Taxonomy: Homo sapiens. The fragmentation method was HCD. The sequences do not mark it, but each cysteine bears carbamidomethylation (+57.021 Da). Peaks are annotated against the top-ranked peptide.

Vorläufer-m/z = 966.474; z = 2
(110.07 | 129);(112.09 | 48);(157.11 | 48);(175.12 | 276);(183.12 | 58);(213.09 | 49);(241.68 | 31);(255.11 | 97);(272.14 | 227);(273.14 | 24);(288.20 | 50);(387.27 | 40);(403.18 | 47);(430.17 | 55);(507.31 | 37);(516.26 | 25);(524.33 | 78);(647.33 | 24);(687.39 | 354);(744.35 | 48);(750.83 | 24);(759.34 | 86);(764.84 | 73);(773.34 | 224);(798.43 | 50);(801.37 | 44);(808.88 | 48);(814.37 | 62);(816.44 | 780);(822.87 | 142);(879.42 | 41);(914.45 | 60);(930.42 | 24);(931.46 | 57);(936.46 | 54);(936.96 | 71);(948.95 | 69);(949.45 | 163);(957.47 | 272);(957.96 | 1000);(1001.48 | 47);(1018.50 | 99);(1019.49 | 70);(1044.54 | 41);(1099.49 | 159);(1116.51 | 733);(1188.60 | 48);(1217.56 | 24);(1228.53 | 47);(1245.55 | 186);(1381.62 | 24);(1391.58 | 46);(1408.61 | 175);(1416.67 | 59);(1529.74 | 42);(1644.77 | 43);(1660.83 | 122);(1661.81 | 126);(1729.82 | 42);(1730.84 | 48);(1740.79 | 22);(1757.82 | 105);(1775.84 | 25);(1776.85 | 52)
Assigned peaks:
175.12	y1 +R
288.20	y2 +I
387.27	y3 +V
524.33	y4 +H
687.39	y5 +Y
816.44	y6 +E
931.46	y7 +D
1018.50	y8 +S
1188.60	y10 +GI
1416.67	y13 +GGN
1660.83	y15 +ML
1775.84	y16 +D
272.14	b2 +RD
403.18	b3 +M
516.26	b4 +L
744.35	b7 +GGN
801.37	b8 +G
914.45	b9 +I
1001.48	b10 +S
1116.51	b11 +D
1245.55	b12 +E
1408.61	b13 +Y
773.34	b14²⁺ +H
1644.77	b15 +V
822.87	b15²⁺
1757.82	b16 +I
879.42	b16²⁺
157.11	y1-H2O
507.31	y4-NH3
798.43	y6-H2O
255.11	b2-NH3
1099.49	b11-NH3
1228.53	b12-NH3
1391.58	b13-NH3
764.84	b14-NH3²⁺
814.37	b15-NH3²⁺
1740.79	b16-NH3
1217.56	a12
957.47	p-H2O²⁺
957.96	p-NH3²⁺
430.17	internal-EYH
110.07	imm(H)
112.09	imm(R-NH3)
1776.85	y16 M+1
Peptide matches: {"RDMLGGNGISDEYHVIR": 0.99}
Modified residues: none | Monoisotopic mass: 1930.9319 Da | Backbone bonds with an ion: 14 of 16 | Protein: Glutaryl-CoA dehydrogenase, mitochondrial (GCDH, Q92947)